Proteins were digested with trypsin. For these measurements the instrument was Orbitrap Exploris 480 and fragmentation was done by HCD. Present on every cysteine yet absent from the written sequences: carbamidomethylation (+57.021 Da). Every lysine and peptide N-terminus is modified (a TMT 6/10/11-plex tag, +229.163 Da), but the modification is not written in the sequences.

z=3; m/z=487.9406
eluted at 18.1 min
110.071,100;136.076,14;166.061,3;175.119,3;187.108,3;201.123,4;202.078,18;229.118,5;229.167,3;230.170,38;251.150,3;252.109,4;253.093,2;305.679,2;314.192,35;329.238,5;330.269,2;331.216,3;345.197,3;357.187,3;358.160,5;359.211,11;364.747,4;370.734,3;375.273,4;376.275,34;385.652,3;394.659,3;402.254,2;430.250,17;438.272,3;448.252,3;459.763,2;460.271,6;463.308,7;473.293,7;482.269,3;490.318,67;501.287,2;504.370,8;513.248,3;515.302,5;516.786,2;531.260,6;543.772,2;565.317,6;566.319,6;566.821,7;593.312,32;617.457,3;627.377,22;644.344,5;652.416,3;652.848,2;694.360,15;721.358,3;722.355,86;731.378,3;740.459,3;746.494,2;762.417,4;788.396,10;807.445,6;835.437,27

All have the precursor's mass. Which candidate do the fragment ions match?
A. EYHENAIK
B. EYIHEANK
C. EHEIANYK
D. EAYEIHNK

D fits best. How many b and y ions does each candidate match? 3 for A, 4 for B, 3 for C and 13 for D.

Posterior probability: 0.99
Peak annotations: imm(H) 110.07 | imm(Y) 136.08 | whole tag 230.17 | internal-IH 251.15 | internal-HN 252.11 | y(3)-NH3++ 305.68 | y(3)++ 314.19 | a(1)+ 331.22 | b(1)+ 359.21 | y(4)++ 370.73 | y(1)+ 376.28 | a(2)+ 402.25 | b(2)+ 430.25 | y(2)-NH3+ 473.29 | precursor-NH3+++ 482.27 | y(2)+ 490.32 | y(6)++ 516.79 | b(7)++ 543.77 | a(3)+ 565.32 | b(3)+ 593.31 | y(3)+ 627.38 | a(4)+ 694.36 | b(4)+ 722.36 | y(4)+ 740.46 | a(5)+ 807.45 | b(5)+ 835.44